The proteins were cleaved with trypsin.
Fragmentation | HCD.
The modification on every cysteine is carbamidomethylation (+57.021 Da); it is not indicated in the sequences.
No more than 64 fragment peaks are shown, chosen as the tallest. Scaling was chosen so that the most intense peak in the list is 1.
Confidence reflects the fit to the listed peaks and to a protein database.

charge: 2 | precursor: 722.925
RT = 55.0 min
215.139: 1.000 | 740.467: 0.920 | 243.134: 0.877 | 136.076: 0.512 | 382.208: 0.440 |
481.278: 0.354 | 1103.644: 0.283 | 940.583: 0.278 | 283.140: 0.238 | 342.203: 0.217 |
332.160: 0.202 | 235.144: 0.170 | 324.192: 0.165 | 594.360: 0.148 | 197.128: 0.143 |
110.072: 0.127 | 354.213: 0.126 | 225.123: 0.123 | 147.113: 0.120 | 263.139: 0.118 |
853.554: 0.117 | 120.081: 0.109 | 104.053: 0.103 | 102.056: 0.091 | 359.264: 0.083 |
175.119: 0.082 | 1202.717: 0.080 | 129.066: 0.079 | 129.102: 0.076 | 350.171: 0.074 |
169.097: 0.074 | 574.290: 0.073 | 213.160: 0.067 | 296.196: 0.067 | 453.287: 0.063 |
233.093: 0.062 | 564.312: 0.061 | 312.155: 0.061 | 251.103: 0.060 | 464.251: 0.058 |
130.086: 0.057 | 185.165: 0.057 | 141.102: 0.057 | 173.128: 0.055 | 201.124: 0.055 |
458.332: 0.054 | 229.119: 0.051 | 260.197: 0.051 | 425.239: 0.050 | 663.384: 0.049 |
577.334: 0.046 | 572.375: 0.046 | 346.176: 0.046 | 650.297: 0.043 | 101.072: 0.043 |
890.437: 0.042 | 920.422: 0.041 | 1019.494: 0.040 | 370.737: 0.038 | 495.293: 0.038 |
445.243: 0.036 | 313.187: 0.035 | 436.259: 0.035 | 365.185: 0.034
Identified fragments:
147.113 y1 +K
260.197 y2 +I
359.264 y3 +V
458.332 y4 +V
572.375 y5 +N
740.467 y7 +PA
370.737 y7²⁺
853.554 y8 +I
940.583 y9 +S
1103.644 y10 +Y
1202.717 y11 +V
243.134 b2 +EI
342.203 b3 +V
129.102 y1-H2O
130.086 y1-NH3
225.123 b2-H2O
324.192 b3-H2O
574.290 b5-H2O
102.056 a1
215.139 a2
141.102 internal PA-CO
169.097 internal PA
173.128 internal SI-CO
185.165 internal IV-CO
201.124 internal SI
213.160 internal IV
233.093 internal YS-H2O
235.144 internal VY-CO
251.103 internal YS
263.139 internal VY
283.140 internal PAN
313.187 internal NVV
332.160 internal VYS-H2O
350.171 internal VYS
382.208 internal PANV
481.278 internal PANVV
594.360 internal PANVVI
136.076 immonium Y
Peptide matches:
1. EIVYSIPANVVIK: very strong
PTMs: none; Chemical formula: C68H113N15O19; Matched intensity: 82%; Cleavages seen: 10 of 12